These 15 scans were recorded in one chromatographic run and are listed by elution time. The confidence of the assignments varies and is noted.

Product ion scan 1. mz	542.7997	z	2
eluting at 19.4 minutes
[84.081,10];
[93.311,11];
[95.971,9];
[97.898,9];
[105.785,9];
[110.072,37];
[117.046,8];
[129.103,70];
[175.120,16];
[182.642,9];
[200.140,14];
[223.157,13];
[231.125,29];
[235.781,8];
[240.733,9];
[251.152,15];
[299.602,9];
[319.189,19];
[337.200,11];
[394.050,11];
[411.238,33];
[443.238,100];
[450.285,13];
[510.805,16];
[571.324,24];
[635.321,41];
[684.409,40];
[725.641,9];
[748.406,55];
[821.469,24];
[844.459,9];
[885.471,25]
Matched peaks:
| m/z | ion |
|---|---|
| 175.120 | y1 |
| 635.321 | y5 |
| 748.406 | y6 |
| 885.471 | y7 |
| 443.238 | y7(2+) |
| 200.140 | b2 |
| 337.200 | b3 |
| 450.285 | b4 |
| 571.324 | y5-CH4SO |
| 684.409 | y6-CH4SO |
| 821.469 | y7-CH4SO |
| 411.238 | y7-CH4SO(2+) |
| 319.189 | b3-H2O |
| 510.805 | precursor-CH4SO(2+) |
| 223.157 | int. HL-CO |
| 251.152 | int. HL |
| 84.081 | Imm-K-NH3 |
| 110.072 | Imm-H |
Leading candidate: AKHLVE[+14.0157]M[+15.9949]AR - 0.85
Explained intensity: 71%; Bonds covered: 4 of 8; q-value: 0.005; Species: Prevotella intermedia

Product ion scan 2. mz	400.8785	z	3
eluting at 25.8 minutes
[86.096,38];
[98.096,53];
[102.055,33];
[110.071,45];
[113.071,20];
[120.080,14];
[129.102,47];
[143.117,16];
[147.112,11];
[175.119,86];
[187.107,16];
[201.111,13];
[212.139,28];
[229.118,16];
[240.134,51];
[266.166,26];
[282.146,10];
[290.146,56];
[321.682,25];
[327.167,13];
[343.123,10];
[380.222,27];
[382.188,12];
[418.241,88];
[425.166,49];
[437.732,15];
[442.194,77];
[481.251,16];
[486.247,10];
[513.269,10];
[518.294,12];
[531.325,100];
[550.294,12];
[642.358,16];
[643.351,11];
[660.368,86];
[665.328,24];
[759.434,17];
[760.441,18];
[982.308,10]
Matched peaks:
| m/z | ion |
|---|---|
| 175.119 | y1 |
| 290.146 | y2 |
| 418.241 | y3 |
| 531.325 | y4 |
| 266.166 | y4(2+) |
| 660.368 | y5 |
| 759.434 | y6 |
| 380.222 | y6(2+) |
| 437.732 | y7(2+) |
| 481.251 | y8(2+) |
| 240.134 | b2 |
| 327.167 | b3 |
| 442.194 | b4 |
| 201.111 | y3-NH3(2+) |
| 642.358 | y5-H2O |
| 321.682 | y5-H2O(2+) |
| 425.166 | b4-NH3 |
| 98.096 | a1 |
| 212.139 | a2 |
| 229.118 | int. VE |
| 86.096 | Imm-L/I |
| 102.055 | Imm-E |
Leading candidate: [+26.0157]-VNSDVELKDR - 0.90
Explained intensity: 75%; Bonds covered: 8 of 9; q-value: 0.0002; Species: Prevotella intermedia

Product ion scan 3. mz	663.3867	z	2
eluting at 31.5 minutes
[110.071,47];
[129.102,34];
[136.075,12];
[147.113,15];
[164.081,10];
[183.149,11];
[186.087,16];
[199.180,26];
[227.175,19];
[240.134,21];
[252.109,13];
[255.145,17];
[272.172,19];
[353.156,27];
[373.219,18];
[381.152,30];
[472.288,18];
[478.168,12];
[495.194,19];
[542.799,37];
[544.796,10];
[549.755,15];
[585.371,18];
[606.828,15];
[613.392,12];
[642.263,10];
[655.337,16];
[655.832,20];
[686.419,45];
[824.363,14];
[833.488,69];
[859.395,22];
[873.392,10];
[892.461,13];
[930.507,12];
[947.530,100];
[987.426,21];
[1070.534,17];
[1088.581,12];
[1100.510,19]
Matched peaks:
| m/z | ion |
|---|---|
| 147.113 | y1 |
| 613.392 | y5 |
| 129.102 | y1-H2O |
| 240.134 | b2-H2O |
Leading candidate: KEVINEPE[+14.0157]LIK - 0.35

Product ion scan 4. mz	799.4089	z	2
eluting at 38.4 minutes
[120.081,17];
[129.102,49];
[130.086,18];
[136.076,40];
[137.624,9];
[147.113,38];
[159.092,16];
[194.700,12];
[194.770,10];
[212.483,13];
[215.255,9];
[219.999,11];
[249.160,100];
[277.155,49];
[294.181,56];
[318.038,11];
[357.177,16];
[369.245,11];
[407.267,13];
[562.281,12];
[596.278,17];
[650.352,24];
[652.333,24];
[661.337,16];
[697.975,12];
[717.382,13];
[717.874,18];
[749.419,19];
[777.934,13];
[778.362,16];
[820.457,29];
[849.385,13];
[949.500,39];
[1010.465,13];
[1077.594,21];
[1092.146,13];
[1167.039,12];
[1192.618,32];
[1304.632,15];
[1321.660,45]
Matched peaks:
| m/z | ion |
|---|---|
| 147.113 | y1 |
| 294.181 | y2 |
| 407.267 | y3 |
| 650.352 | y5 |
| 749.419 | y6 |
| 820.457 | y7 |
| 949.500 | y8 |
| 1077.594 | y9 |
| 1192.618 | y10 |
| 1321.660 | y11 |
| 661.337 | y11(2+) |
| 717.874 | y12(2+) |
| 277.155 | b2 |
| 778.362 | b6 |
| 596.278 | b10(2+) |
| 1304.632 | b11 |
| 129.102 | y1-H2O |
| 130.086 | y1-NH3 |
| 652.333 | y11-H2O(2+) |
| 249.160 | a2 |
| 357.177 | int. NEL |
| 120.081 | Imm-F |
| 136.076 | Imm-Y |
Leading candidate: YLQ[+0.9840]DKEAVNELFK - 0.99
Explained intensity: 78%; Bonds covered: 11 of 12; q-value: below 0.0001; Species: Prevotella intermedia

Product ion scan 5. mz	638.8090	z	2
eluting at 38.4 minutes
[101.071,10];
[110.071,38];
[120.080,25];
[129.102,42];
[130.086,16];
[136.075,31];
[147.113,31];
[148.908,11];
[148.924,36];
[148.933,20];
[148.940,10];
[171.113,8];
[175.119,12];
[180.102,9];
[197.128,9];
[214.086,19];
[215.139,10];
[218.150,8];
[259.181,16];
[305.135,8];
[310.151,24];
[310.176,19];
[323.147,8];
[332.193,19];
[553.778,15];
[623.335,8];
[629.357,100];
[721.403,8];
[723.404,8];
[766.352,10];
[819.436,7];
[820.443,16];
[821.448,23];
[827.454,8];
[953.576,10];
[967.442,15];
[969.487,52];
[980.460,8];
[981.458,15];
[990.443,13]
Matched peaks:
| m/z | ion |
|---|---|
| 147.113 | y1 |
| 310.176 | y2 |
| 766.352 | y6 |
| 990.443 | y8 |
| 967.442 | b8 |
| 129.102 | y1-H2O |
| 130.086 | y1-NH3 |
| 259.181 | a2 |
| 110.071 | Imm-H |
| 120.080 | Imm-F |
| 136.075 | Imm-Y |
Leading candidate: [+26.0157]-FLSHHGFDYK - 0.35

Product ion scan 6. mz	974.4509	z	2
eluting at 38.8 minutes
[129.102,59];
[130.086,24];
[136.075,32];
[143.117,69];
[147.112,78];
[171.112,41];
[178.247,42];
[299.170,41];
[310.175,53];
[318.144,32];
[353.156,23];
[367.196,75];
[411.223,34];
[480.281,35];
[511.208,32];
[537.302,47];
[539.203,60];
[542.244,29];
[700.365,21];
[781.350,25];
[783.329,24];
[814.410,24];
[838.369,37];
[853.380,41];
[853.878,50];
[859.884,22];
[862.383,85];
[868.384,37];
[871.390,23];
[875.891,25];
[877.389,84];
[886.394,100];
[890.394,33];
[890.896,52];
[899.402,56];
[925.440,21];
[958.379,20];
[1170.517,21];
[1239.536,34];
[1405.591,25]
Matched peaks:
| m/z | ion |
|---|---|
| 147.112 | y1 |
| 310.175 | y2 |
| 411.223 | y3 |
| 171.112 | b2 |
| 299.170 | b3 |
| 539.203 | b5 |
| 958.379 | b9 |
| 129.102 | y1-H2O |
| 130.086 | y1-NH3 |
| 143.117 | a2 |
| 511.208 | a5 |
| 136.075 | Imm-Y |
Leading candidate: AVQSESGFQTTYTLTYK, carrying an aluminium ion in place of three protons (+23.958 Da) at an undetermined site - 0.40

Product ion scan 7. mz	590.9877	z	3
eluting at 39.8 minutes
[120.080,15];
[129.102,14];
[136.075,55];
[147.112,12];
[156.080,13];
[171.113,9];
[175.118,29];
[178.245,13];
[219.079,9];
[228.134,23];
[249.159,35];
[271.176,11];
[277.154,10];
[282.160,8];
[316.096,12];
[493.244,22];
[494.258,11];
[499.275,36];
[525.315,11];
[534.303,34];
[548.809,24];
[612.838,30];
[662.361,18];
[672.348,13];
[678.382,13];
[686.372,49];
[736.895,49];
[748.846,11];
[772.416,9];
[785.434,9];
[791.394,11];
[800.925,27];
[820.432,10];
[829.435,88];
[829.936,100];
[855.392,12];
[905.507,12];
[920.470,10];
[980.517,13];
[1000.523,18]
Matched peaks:
| m/z | ion |
|---|---|
| 175.118 | y1 |
| 499.275 | y8(2+) |
| 548.809 | y9(2+) |
| 612.838 | y10(2+) |
| 686.372 | y11(2+) |
| 736.895 | y12(2+) |
| 772.416 | y13(2+) |
| 800.925 | y14(2+) |
| 829.435 | y15(2+) |
| 171.113 | b2 |
| 228.134 | b3 |
| 980.517 | y8-NH3 |
| 820.432 | y15-H2O(2+) |
| 120.080 | Imm-F |
| 829.936 | y15(2+) isotope |
Leading candidate: IGGATFQVPTE[+14.0157]IRPDR - 0.60; or IGGATFQVPTEIRPD[+14.0157]R - 0.15

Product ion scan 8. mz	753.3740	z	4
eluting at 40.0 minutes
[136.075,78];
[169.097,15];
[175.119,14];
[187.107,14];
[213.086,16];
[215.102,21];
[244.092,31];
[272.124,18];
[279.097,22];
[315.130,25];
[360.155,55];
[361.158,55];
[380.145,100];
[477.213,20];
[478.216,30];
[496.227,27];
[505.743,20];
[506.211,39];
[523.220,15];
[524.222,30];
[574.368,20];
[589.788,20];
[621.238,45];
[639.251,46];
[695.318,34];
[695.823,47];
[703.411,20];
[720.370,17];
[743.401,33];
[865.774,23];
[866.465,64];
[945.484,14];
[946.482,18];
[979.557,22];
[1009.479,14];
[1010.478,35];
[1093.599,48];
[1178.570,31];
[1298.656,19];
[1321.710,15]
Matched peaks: nothing assigned
Leading candidate: no confident match

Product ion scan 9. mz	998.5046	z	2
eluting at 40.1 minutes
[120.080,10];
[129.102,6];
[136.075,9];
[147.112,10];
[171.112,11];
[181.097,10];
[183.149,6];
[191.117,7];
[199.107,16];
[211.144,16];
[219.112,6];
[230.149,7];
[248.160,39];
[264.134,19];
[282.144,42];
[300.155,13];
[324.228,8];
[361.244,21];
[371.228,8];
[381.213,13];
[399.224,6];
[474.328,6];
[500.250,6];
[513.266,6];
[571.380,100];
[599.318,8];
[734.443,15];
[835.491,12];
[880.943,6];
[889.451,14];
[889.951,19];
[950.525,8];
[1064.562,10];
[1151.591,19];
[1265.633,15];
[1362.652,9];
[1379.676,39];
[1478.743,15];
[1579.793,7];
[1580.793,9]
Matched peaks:
| m/z | ion |
|---|---|
| 147.112 | y1 |
| 248.160 | y2 |
| 361.244 | y3 |
| 474.328 | y4 |
| 571.380 | y5 |
| 734.443 | y6 |
| 835.491 | y7 |
| 950.525 | y8 |
| 1064.562 | y9 |
| 1151.591 | y10 |
| 1265.633 | y11 |
| 1379.676 | y12 |
| 1478.743 | y13 |
| 1579.793 | y14 |
| 889.451 | y16(2+) |
| 219.112 | b2 |
| 129.102 | y1-H2O |
| 230.149 | y2-H2O |
| 1362.652 | y12-NH3 |
| 880.943 | y16-NH3(2+) |
| 500.250 | b5-H2O |
| 599.318 | b6-H2O |
| 191.117 | a2 |
| 171.112 | int. PT-CO |
| 181.097 | int. PT-H2O |
| 183.149 | int. PL-CO |
| 199.107 | int. PT |
| 211.144 | int. PL |
| 282.144 | int. PTT-H2O |
| 300.155 | int. PTT |
| 324.228 | int. PLI |
| 399.224 | int. PTTV |
| 513.266 | int. PTTVN |
| 120.080 | Imm-F |
| 136.075 | Imm-Y |
| 889.951 | y16(2+) isotope |
| 1580.793 | y14 isotope |
Leading candidate: FAPTTVNNSNN[+0.9840]TYPLITK - 0.90; or FAPTTVNNSN[+0.9840]NTYPLITK - 0.10
Explained intensity: 94%; Bonds covered: 15 of 17; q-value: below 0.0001

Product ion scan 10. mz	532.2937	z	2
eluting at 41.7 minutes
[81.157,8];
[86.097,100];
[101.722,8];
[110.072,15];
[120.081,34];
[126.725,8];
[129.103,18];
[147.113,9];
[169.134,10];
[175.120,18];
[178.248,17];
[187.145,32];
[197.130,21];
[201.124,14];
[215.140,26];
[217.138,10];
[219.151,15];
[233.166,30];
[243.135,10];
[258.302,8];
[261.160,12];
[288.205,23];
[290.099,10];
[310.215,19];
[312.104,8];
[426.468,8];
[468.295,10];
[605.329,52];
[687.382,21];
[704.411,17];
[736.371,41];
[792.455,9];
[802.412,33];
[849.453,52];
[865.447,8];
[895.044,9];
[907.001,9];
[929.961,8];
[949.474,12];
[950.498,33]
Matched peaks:
| m/z | ion |
|---|---|
| 175.120 | y1 |
| 288.205 | y2 |
| 605.329 | y5 |
| 736.371 | y6 |
| 849.453 | y7 |
| 950.498 | y8 |
| 215.140 | b2 |
| 197.130 | b2-H2O |
| 310.215 | b3-H2O |
| 187.145 | a2 |
| 201.124 | int. SL |
| 86.097 | Imm-L/I |
Leading candidate: LTLMSE[+14.0157]SLR - 0.85
Explained intensity: 54%; Bonds covered: 6 of 8; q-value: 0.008; Species: Prevotella intermedia

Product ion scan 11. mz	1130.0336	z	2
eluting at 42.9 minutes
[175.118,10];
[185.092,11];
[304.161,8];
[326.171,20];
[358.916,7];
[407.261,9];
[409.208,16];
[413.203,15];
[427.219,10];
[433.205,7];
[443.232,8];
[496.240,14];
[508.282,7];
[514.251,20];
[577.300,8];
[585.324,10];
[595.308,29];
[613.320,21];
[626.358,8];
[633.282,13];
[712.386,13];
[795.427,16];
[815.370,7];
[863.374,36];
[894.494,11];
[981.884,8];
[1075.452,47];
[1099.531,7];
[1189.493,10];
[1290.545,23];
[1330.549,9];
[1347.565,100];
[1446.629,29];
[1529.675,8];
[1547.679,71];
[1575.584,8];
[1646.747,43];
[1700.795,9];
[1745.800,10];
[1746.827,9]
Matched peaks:
| m/z | ion |
|---|---|
| 175.118 | y1 |
| 304.161 | y2 |
| 433.205 | y3 |
| 633.282 | y5 |
| 863.374 | y7 |
| 1075.452 | y9 |
| 1189.493 | y10 |
| 1290.545 | y11 |
| 1347.565 | y12 |
| 1446.629 | y13 |
| 1547.679 | y14 |
| 1646.747 | y15 |
| 185.092 | b2 |
| 413.203 | b4 |
| 514.251 | b5 |
| 613.320 | b6 |
| 712.386 | b7 |
| 1330.549 | y12-NH3 |
| 1529.675 | y14-H2O |
| 815.370 | y15-NH3(2+) |
| 496.240 | b5-H2O |
| 595.308 | b6-H2O |
| 795.427 | b8-H2O |
| 894.494 | b9-H2O |
| 585.324 | a6 |
| 326.171 | int. PLD |
| 427.219 | int. PLDT |
Leading candidate: SPLDTVVTVGTNPDTEAEEER - 0.99
Explained intensity: 84%; Bonds covered: 15 of 20; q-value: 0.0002; Species: Prevotella intermedia

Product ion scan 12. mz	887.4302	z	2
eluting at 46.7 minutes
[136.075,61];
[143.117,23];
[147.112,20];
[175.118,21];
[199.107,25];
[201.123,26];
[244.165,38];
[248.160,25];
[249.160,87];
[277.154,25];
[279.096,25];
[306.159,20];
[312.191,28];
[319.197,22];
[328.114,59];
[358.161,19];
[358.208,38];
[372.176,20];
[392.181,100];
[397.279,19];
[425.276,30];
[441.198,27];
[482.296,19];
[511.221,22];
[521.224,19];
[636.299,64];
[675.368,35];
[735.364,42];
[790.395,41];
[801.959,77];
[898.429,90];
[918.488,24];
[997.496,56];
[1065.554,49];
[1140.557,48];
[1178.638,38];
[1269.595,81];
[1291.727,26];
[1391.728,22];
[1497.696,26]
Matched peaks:
| m/z | ion |
|---|---|
| 147.112 | y1 |
| 244.165 | y2 |
| 358.208 | y3 |
| 636.299 | y5 |
| 735.364 | y6 |
| 898.429 | y7 |
| 997.496 | y8 |
| 1140.557 | y9 |
| 1269.595 | y10 |
| 1497.696 | y12 |
| 277.154 | b2 |
| 392.181 | b3 |
| 249.160 | a2 |
| 279.096 | int. YD |
| 358.161 | int. DIE |
| 372.176 | int. EE[+14.0157]V |
| 521.224 | int. YDIE |
| 136.075 | Imm-Y |
Leading candidate: IYDIEE[+14.0157]VYVYDNPK - 0.90
Explained intensity: 56%; Bonds covered: 11 of 13; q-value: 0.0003

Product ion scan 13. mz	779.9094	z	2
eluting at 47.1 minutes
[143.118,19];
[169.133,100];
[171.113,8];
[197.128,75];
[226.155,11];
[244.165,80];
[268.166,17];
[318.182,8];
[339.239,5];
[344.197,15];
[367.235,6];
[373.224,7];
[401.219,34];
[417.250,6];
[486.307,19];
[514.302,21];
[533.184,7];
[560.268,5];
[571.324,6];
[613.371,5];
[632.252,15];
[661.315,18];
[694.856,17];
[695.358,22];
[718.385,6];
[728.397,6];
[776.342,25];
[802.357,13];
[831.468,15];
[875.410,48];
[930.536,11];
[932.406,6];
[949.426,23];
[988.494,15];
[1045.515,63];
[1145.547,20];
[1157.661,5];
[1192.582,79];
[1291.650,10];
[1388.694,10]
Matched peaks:
| m/z | ion |
|---|---|
| 244.165 | y2 |
| 560.268 | y5 |
| 661.315 | y6 |
| 776.342 | y7 |
| 875.410 | y8 |
| 988.494 | y9 |
| 1045.515 | y10 |
| 1192.582 | y11 |
| 1291.650 | y12 |
| 1388.694 | y13 |
| 694.856 | y13(2+) |
| 171.113 | b2 |
| 268.166 | b3 |
| 367.235 | b4 |
| 514.302 | b5 |
| 571.324 | b6 |
| 226.155 | y2-H2O |
| 143.118 | a2 |
| 339.239 | a4 |
| 486.307 | a5 |
| 169.133 | int. PV-CO |
| 197.128 | int. PV |
| 318.182 | int. FGI |
| 344.197 | int. PVF |
| 401.219 | int. PVFG |
| 417.250 | int. VFGI |
| 613.371 | int. PVFGIV |
| 695.358 | y13(2+) isotope |
Leading candidate: GIPVFGIVDTNSDPK - 0.99
Explained intensity: 85%; Bonds covered: 10 of 14; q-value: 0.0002; Species: Prevotella intermedia

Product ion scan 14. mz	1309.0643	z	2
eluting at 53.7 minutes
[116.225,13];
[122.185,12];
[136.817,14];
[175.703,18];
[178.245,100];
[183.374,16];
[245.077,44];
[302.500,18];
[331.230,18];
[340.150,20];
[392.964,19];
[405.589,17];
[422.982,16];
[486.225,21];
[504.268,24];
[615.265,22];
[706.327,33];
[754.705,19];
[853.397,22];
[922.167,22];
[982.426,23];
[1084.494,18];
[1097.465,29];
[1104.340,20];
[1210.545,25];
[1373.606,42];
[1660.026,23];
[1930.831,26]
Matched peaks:
| m/z | ion |
|---|---|
| 504.268 | y4 |
| 706.327 | y6 |
| 853.397 | y7 |
| 982.426 | y8 |
| 1097.465 | y9 |
| 1210.545 | y10 |
| 1373.606 | y11 |
| 1930.831 | y16 |
| 615.265 | b5 |
| 340.150 | b3-H2O |
Leading candidate: ELDEQAAEEDIYLDEFSDEIDK isolated at M+1 - 0.70; or ELDEQ[+0.9840]AAEEDIYLDEFSDEIDK - 0.20
Species: Prevotella intermedia

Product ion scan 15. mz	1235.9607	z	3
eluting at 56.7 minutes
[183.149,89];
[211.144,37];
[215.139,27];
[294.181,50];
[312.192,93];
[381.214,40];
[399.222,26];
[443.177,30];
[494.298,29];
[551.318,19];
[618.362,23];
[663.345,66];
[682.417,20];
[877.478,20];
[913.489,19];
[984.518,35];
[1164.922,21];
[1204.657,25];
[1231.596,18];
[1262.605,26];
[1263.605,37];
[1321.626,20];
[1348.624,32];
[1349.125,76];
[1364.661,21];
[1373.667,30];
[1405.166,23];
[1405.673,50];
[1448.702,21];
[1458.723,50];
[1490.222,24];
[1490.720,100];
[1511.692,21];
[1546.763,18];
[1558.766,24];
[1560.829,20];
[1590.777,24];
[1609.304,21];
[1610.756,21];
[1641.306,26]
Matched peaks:
| m/z | ion |
|---|---|
| 618.362 | y5 |
| 913.489 | y8 |
| 984.518 | y9 |
| 1262.605 | y11 |
| 1349.125 | y25(2+) |
| 1405.673 | y26(2+) |
| 1490.720 | y28(2+) |
| 1590.777 | y30(2+) |
| 1641.306 | y31(2+) |
| 215.139 | b2 |
| 312.192 | b3 |
| 294.181 | b3-H2O |
| 399.222 | int. PITS |
| 1263.605 | y11 isotope |
Leading candidate: LTPITSIGIIGEAAGGW[+3.9949]DKDIVMTYDAASHTWIAK - 0.30

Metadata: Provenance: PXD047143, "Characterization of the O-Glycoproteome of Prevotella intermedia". Material from Prevotella intermedia ATCC 25611 = DSM 20706 was analysed. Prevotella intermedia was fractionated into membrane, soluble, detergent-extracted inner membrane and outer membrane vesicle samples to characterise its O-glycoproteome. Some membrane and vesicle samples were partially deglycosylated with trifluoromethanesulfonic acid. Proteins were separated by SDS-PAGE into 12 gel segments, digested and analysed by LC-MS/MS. Recorded for this sample: strain: ATCC 25611. Peptides were produced with trypsin as the protease. For these measurements the instrument was Orbitrap Fusion Lumos.